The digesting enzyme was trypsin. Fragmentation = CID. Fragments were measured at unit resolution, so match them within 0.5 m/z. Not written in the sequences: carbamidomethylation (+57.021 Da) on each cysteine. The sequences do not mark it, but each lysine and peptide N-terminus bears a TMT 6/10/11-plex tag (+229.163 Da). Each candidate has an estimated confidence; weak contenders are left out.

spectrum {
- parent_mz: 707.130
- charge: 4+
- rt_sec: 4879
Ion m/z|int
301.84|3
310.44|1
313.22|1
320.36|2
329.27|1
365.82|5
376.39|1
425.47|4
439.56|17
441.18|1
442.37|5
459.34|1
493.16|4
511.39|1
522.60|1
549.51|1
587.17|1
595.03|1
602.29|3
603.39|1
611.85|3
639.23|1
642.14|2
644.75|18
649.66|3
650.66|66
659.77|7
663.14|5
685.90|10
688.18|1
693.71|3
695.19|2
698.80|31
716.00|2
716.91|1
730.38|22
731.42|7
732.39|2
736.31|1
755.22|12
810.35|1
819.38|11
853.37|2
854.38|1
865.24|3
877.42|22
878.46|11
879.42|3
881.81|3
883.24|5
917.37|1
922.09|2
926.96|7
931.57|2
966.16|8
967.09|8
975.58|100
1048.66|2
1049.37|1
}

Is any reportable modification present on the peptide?
No.

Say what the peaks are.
{"439.56": "b5^2+", "442.37": "b2", "602.29": "b3", "603.39": "b3 isotope", "644.75": "y18-H2O^3+ or y18-NH3^3+", "650.66": "y18^3+", "663.14": "y12^2+", "698.80": "y13^2+", "730.38": "b4", "731.42": "b4 isotope", "755.22": "y14^2+", "819.38": "y15^2+", "877.42": "b5", "878.46": "b5 isotope", "883.24": "y16^2+"}

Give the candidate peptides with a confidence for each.
VLCQFPSQQIANILDSHAATLNR (0.99)

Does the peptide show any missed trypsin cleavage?
Zero.

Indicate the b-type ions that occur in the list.
b2, b3, b4 and b5.

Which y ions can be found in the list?
y12, y13, y14, y15, y16 and y18.

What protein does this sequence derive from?
Acetyl-CoA carboxylase 1 (ACACA, Q13085), residues 932 to 954.